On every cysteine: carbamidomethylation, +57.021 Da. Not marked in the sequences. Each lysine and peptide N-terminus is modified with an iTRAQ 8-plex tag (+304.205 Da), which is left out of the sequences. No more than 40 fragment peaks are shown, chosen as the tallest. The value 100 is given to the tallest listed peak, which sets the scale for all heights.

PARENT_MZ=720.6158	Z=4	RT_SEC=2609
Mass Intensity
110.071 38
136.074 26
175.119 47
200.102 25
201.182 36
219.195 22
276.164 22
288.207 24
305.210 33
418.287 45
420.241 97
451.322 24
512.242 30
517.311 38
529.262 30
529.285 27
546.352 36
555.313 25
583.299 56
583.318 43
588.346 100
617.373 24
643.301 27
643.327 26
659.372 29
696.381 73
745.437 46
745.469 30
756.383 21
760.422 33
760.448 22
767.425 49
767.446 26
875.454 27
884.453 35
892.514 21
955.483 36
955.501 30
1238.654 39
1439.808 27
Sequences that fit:
1. DYIALNEDLHSWTAADTAAQITR: 0.99
Mods: only the fixed ones | Error: -2.2 ppm | Share of listed intensity explained: 50% | Bond coverage: 11 of 22 | From protein: MHC class I antigen (FLAI-E, A0A516V164) | Protein positions: 146-168 | Protein's organism: Felis catus | Measured neutral mass: 2878.434 Da | Order not shown by the fragments: L5-A15, Q20-I21
Peak labels:
- 588.35: y5
- 420.24: b1
- 696.38: b3
- 583.30: b2
- 767.43: b4
- 175.12: y1
- 110.07: H immonium
- 517.31: y4
- 760.42: y7
- 305.21: whole tag
- 659.37: y6
- 875.45: y8
- 136.07: Y immonium
- 200.10: AQ internal
- 555.31: a2
- 276.16: y2

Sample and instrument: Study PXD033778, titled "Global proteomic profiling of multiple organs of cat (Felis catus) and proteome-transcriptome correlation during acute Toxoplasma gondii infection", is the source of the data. The sample was sourced from Felis catus. Recorded for this sample: time: 7 days post-infection. The proteins were cleaved with trypsin. Instrument used: TripleTOF 5600.